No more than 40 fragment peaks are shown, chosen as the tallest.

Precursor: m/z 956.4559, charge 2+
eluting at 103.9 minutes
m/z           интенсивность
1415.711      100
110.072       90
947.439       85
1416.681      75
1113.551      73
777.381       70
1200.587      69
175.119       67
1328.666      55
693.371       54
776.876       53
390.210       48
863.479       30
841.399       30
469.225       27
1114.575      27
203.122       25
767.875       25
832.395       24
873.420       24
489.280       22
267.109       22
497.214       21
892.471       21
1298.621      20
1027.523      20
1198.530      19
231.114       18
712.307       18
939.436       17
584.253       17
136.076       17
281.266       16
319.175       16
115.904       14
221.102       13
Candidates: {"MVEHSQSSYGLGFVASGR": 0.99}
Mods: none; Precursor mass error: +1.4 ppm; Matched intensity: 80%; Backbone bonds with an ion: 12 of 17
Peak identities:
y1	175.119
y3	319.175
y4	390.210
y5	489.280
y7	693.371
y9	863.479
y11	1113.551
y12	1200.587
y13	1328.666
y14	1415.711
y15++	776.876
y16++	841.399
b2	231.114
b4	497.214
b5	584.253
b6	712.307
y15-H2O++	767.875
y16-H2O++	832.395
a2	203.122
a4	469.225
precursor-H2O++	947.439
EH internal	267.109
H immonium	110.072
Y immonium	136.076
y15++ isotope	777.381

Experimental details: Species of origin: Homo sapiens. The sample: method: Q Exactive, LC-MS/MS. The digest was prepared with trypsin. Note that fragmentation was by HCD.